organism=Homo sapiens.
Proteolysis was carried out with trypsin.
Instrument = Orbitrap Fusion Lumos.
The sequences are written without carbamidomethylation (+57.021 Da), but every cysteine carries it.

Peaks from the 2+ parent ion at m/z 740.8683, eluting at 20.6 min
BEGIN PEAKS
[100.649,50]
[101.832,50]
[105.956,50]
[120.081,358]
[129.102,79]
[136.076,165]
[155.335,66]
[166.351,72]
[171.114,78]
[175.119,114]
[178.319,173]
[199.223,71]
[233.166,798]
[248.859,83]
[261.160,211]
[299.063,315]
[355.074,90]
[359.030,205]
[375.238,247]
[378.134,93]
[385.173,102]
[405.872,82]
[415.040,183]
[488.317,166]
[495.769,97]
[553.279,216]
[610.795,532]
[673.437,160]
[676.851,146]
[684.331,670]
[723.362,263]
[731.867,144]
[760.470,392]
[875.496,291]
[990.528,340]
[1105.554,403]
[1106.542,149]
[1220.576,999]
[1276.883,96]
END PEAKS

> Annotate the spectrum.
- 175.119: y1
- 375.238: y3
- 488.317: y4
- 673.437: y6
- 760.470: y7
- 875.496: y8
- 990.528: y9
- 495.769: y9^2
- 1105.554: y10
- 553.279: y10^2
- 1220.576: y11
- 610.795: y11^2
- 684.331: y12^2
- 261.160: b2
- 233.166: a2
- 731.867: p-18^2
- 120.081: immonium F

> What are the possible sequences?
  LFDDDDSGKISLR: 0.99

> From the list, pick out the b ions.
b2.

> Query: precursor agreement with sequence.
The expected m/z is 740.8675, making the error +1.0 ppm.

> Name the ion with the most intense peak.
The peak at m/z 1220.576 belongs to y11, i.e. the last 11 residues (DDDDSGKISLR), charge 1+.